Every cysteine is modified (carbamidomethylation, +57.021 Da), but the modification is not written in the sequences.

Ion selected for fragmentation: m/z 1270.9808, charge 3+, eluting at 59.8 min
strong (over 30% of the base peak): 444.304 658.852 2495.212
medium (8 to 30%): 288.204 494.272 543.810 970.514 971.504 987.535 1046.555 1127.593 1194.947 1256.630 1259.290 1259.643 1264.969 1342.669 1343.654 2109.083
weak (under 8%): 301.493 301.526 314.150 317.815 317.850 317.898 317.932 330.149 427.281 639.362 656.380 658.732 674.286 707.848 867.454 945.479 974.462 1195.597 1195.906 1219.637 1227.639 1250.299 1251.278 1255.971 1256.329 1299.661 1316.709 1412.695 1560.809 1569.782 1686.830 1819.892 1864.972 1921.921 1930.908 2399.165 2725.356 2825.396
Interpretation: MPTAGTDALLRPGAQATVIGWGNTDTEVPSFPDRLR, probability 90%
Modified residues: none
Molecular formula: C166H264N48O53S
Monoisotopic mass: 3809.9159 Da
Precursor error: +1.2 ppm
Matched intensity: 70%
Precursor neutral mass: 3809.921 Da
Order not shown by the fragments: M1-P2, A4-D7, A8-L10, P12-I19, W21-D25, T26-E27, P29-F31, P32-D33, L35-R36
Ion assignments:
y2	288.20
b3	330.15
y3-NH3	427.28
y3	444.30
y8(2+)	494.27
y9(2+)	543.81
y5-NH3	639.36
y5	656.38
y11(2+)	658.85
b7	674.29
y12-NH3(2+)	707.85
b18-H2O(2+)	867.45
y16(2+)	945.48
y8-NH3	970.51
b10	971.50
y8	987.54
b11	1127.59
y34(3+)	1194.95
y23-H2O(2+)	1256.63
parent-H2O(3+)	1264.97
y11-NH3	1299.66
y11	1316.71
y25(2+)	1342.67
b28(2+)	1412.70
y29-NH3(2+)	1560.81
b31-NH3(2+)	1569.78
y15-NH3	1686.83
b19	1864.97
b25	2495.21
b27	2725.36

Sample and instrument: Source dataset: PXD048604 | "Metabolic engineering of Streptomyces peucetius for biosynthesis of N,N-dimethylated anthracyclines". The biological source of the sample is Streptomyces peucetius subsp. caesius. The protease here was trypsin. The spectra come from Q Exactive HF, and fragmentation was by HCD.